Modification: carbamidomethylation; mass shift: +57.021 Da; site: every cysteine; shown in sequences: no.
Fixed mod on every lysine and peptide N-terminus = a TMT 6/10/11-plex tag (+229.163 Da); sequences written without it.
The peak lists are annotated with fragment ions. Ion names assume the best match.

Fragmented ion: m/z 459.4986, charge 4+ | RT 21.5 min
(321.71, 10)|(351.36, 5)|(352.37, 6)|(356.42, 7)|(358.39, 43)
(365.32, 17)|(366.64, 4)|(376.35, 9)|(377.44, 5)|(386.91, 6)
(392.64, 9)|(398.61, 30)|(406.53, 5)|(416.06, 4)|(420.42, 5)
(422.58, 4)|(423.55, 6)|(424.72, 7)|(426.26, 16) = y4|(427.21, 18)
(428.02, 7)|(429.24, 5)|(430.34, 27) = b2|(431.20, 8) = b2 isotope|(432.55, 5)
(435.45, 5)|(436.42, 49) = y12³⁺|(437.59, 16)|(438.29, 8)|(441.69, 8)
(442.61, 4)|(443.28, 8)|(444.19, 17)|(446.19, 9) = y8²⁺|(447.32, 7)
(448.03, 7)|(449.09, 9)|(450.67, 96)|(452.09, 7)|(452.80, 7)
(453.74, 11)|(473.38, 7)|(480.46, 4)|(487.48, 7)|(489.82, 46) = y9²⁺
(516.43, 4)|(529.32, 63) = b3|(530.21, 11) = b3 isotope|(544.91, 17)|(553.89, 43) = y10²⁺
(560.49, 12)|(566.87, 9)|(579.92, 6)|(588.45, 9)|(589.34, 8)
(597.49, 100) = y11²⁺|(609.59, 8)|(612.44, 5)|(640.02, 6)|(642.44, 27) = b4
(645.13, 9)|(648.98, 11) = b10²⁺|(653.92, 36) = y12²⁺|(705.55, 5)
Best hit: EAVLSQSQHSLGGHR [near certain, 99%]
Modifications: only the fixed ones; Molecular formula: C74[13C]4H128N25[15N]O25; Precursor error: +0.2 ppm; Share of listed intensity explained: 45%; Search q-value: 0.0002; Taxon: Homo sapiens; Measured neutral mass: 1833.965 Da

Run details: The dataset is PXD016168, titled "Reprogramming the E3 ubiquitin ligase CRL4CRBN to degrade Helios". The sample analysed here came from Homo sapiens. Recorded for this sample: run type: fraction series; strain: Jurkat; material: cells; health: T-cell acute lymphoblastic leukemia cell line; time: 4 hours; tmt channels: vehicle (DMSO) x3, ALV1 1 µM, ALV2 1 µM; fraction: 20. Protein cleavage by trypsin. Mass spectrometer: Orbitrap Fusion Lumos. Fragmentation method: CID. Low-resolution MS/MS; allow 0.5 m/z on fragment masses.